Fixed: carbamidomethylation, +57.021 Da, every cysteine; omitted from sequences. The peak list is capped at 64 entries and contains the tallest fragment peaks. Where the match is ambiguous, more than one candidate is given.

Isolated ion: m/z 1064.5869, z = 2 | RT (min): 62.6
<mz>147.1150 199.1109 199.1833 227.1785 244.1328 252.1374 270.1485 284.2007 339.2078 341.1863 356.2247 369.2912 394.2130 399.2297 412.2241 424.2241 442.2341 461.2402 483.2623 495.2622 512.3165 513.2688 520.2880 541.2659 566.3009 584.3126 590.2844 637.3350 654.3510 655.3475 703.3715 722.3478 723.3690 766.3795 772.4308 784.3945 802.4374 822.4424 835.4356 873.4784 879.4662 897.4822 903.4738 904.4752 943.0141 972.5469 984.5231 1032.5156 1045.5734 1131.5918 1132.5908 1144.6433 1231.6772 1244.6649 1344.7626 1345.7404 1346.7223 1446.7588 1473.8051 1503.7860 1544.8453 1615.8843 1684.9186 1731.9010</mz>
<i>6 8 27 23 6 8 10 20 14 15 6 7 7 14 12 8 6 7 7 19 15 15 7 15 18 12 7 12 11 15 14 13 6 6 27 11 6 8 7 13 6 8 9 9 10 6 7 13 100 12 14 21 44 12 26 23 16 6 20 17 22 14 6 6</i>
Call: unidentified
Precursor neutral mass: 2127.159 Da

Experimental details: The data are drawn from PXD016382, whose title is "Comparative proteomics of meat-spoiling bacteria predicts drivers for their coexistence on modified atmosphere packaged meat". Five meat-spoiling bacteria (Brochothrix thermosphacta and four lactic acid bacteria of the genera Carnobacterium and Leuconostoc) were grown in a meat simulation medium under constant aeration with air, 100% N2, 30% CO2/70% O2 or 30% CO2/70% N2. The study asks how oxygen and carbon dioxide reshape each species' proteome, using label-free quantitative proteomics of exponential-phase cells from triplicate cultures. Conditions of this sample: material: bacterial cells; medium: meat simulation medium; time: exponential growth phase. Enzyme: trypsin. Run on Q Exactive HF-X, fragmented with HCD.